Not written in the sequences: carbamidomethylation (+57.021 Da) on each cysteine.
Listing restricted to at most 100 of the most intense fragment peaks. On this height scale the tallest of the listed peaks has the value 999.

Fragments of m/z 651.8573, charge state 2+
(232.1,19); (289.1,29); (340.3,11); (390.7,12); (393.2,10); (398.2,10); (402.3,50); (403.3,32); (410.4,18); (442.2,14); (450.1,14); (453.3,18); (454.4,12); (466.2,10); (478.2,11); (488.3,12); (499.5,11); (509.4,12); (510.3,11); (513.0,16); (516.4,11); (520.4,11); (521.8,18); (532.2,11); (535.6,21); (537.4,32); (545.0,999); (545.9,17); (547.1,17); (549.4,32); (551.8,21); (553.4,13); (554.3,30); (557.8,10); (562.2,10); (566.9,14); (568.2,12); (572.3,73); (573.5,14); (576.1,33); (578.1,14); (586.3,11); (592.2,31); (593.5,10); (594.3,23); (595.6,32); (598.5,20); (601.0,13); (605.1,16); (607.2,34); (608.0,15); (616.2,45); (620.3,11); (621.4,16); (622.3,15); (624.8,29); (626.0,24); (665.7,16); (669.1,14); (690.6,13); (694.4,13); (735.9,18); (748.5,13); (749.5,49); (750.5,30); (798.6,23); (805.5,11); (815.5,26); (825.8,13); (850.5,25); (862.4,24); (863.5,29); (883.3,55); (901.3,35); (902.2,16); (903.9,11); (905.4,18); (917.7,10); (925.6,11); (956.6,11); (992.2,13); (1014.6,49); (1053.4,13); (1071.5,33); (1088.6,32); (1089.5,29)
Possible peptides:
1. TLPEILSM[Oxidation]IGGR | secure
Modifications: oxidation on M8 | Chemical formula: C56H99N15O18S | Precursor mass error: -1.0 ppm | Share of listed intensity explained: 48% | Bond coverage: 6 of 11 | Source protein: Ubiquitin fusion degradation protein 4 (UFD4, P33202) | Measured neutral mass: 1301.700 Da
Peak labels: 289.1 [y3]; 402.3 [y4]; 549.4 [y5]; 749.5 [y7]; 862.4 [y8]; 1088.6 [y10]; 545.0 [y10^2]; 554.3 [b5]; 1014.6 [b9]; 750.5 [y7 iso1]

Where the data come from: Sample organism: Saccharomyces cerevisiae. The peptides come from proteins digested with trypsin. MS2 resolution: low (0.5 m/z tolerance).